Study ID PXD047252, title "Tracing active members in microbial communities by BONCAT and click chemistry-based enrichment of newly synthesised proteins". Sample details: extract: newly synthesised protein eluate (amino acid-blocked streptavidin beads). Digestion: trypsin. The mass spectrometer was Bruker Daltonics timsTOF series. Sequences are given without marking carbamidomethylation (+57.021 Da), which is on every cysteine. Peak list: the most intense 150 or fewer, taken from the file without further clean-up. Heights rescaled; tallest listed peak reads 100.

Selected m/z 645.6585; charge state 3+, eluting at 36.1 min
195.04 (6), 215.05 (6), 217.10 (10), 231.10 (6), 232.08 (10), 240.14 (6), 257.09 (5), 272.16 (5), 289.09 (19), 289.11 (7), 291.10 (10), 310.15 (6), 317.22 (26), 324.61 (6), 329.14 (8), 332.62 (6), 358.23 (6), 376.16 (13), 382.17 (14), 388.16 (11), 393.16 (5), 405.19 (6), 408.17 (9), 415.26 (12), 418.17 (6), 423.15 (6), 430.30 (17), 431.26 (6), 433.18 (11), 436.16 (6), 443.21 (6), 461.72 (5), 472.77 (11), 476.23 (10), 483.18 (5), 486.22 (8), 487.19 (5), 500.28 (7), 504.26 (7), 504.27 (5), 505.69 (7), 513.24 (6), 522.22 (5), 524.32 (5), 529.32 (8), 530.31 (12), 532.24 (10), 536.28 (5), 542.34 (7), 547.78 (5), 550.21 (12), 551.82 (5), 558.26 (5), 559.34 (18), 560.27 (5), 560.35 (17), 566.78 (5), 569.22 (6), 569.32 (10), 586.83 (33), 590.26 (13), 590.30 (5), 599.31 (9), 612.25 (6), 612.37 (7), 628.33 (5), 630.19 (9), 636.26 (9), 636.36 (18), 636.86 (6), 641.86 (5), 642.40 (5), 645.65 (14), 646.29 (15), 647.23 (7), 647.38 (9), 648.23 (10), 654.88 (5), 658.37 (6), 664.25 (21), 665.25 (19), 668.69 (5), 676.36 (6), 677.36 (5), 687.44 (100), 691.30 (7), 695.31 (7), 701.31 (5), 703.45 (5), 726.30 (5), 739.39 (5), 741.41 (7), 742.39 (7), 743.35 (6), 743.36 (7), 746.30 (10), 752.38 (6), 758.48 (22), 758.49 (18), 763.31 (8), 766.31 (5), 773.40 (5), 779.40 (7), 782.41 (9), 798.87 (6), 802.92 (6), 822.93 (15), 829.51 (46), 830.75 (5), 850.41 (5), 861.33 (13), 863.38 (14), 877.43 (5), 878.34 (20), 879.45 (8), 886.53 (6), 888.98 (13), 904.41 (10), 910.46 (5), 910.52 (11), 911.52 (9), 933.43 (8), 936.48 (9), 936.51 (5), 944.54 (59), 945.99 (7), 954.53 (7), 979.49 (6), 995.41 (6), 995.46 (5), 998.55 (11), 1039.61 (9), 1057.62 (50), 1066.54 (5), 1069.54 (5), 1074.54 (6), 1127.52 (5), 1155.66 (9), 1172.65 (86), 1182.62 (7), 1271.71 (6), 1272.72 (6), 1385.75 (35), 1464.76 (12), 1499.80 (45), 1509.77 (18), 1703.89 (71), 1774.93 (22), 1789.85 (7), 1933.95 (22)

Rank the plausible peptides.
1) CAGFNNVDLDAAKELGLK (almost certain)

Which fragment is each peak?
- 317.22: y3
- 430.30: y4
- 559.34: y5
- 687.44: y6
- 758.48: y7
- 829.51: y8
- 415.26: y8²⁺
- 944.54: y9
- 472.77: y9²⁺
- 1057.62: y10
- 529.32: y10²⁺
- 1172.65: y11
- 586.83: y11²⁺
- 1271.71: y12
- 636.36: y12²⁺
- 1385.75: y13
- 1499.80: y14
- 1703.89: y16
- 1774.93: y17
- 232.08: b2
- 289.09: b3
- 436.16: b4
- 550.21: b5
- 664.25: b6
- 763.31: b7
- 878.34: b8
- 1039.61: y10-H2O
- 741.41: y14-H2O²⁺
- 879.45: y17-NH3²⁺
- 746.30: b7-NH3
- 861.33: b8-NH3
- 408.17: a4
- 645.65: precursor³⁺
- 433.18: internal-GFNN
- 443.21: internal-VDLD
- 665.25: b6+i
- 1272.72: y12+i

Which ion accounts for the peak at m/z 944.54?
Identity of m/z 944.54: y9 - the last 9 residues (DAAKELGLK), charge 1+.

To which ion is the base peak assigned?
Assignment for m/z 687.44: y6, i.e. the last 6 residues (KELGLK), charge 1+.